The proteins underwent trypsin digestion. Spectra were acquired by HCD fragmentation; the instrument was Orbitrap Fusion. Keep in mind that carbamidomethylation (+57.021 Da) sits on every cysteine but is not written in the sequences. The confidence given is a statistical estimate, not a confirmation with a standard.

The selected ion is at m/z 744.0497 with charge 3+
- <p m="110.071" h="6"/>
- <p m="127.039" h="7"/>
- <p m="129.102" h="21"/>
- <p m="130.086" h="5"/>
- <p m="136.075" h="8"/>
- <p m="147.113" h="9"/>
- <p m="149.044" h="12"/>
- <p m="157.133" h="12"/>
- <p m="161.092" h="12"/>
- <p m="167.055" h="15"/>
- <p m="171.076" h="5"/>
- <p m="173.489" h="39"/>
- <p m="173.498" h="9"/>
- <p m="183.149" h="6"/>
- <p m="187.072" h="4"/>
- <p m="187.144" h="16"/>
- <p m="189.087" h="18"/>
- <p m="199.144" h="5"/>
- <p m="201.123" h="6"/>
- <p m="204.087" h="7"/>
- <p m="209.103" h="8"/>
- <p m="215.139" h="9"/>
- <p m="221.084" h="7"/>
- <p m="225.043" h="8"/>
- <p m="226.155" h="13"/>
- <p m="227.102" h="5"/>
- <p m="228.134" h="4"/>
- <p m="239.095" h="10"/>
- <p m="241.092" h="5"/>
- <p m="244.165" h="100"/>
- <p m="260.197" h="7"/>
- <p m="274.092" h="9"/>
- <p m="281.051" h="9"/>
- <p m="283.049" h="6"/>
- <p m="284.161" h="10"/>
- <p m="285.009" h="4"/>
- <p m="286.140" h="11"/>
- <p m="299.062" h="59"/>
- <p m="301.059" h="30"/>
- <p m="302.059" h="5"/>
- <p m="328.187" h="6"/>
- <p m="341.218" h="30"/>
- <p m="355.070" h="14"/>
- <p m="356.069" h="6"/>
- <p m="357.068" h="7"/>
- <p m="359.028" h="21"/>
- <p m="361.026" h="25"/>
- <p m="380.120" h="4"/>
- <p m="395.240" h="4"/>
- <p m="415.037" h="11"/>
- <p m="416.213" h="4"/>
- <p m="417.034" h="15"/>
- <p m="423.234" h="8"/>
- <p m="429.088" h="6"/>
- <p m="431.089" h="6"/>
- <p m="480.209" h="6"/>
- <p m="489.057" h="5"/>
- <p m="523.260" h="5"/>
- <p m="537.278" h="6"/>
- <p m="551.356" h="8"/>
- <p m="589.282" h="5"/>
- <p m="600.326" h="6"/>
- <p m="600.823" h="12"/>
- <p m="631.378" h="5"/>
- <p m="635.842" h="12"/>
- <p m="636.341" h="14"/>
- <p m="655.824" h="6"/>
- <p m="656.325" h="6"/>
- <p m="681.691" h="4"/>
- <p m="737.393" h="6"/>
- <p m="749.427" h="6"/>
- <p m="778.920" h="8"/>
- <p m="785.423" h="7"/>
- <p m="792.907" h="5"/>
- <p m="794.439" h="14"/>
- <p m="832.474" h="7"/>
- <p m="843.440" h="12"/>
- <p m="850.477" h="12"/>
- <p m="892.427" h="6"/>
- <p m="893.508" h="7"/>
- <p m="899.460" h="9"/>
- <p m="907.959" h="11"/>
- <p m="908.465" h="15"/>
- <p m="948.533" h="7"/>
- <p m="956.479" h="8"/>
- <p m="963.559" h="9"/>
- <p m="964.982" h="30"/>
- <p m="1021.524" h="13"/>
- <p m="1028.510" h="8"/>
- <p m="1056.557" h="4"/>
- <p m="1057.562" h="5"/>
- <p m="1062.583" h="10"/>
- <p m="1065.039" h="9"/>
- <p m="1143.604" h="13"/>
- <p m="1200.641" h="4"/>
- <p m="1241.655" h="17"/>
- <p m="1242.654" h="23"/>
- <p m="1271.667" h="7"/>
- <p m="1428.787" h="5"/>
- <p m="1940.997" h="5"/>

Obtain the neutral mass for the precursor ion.
Multiplying (m/z − 1.00728) by 3 gives a neutral mass of 2229.127 Da.

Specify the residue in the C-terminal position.
Lysine [K].

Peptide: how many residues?
The peptide has 19 residues.

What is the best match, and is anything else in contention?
{"TSLNEEEGKVSYVYNKELK": 0.99}

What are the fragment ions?
147.11,y1
260.20,y2
631.38,y5
794.44,y6
893.51,y7
1143.60,y9
778.92,y13++
843.44,y14++
907.96,y15++
964.98,y16++
1021.52,y17++
1065.04,y18++
189.09,b2
416.21,b4
129.10,y1-H2O
130.09,y1-NH3
171.08,b2-H2O
284.16,b3-H2O
161.09,a2
136.08,imm. Y
908.47,y15++ 13C